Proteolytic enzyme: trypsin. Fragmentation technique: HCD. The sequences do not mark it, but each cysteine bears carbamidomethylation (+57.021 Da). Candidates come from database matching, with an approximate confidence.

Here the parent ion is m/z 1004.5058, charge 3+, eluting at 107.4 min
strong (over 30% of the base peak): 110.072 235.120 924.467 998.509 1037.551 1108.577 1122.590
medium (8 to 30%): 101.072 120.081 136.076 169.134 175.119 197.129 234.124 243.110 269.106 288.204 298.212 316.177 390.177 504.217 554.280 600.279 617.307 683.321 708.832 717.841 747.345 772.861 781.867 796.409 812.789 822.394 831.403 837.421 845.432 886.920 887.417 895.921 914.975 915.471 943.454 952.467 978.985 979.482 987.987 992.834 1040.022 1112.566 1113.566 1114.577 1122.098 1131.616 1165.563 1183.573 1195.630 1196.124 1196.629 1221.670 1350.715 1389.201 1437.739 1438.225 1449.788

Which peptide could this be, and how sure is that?
HPVEELLDSYHNQVELALQIENQHR
P(correct): 0.99

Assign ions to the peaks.
imm(Q) 101.072; imm(H) 110.072; imm(Y) 136.076; internal PV-CO 169.134; y1 175.119; internal PV 197.129; b2 235.120; internal NQ 243.110; internal LAL 298.212; b3-H2O 316.177; y4 554.280; y5 683.321; b12-H2O^2+ 708.832; b12^2+ 717.841; b13-H2O^2+ 772.861; b13^2+ 781.867; y6 796.409; b14-H2O^2+ 822.394; b14^2+ 831.403; b15-H2O^2+ 886.920; b15-NH3^2+ 887.417; b15^2+ 895.921; y15^2+ 914.975; b8-H2O 915.471; y7 924.467; b16-H2O^2+ 943.454; b16^2+ 952.467; b17-H2O^2+ 978.985; b17-NH3^2+ 979.482; b17^2+ 987.987; p-H2O^3+ 998.509; y8 1037.551; y17^2+ 1040.022; y9 1108.577; b10-H2O 1165.563; b10 1183.573; y10 1221.670; y11 1350.715; y23^2+ 1389.201; y24^2+ 1437.739; y12 1449.788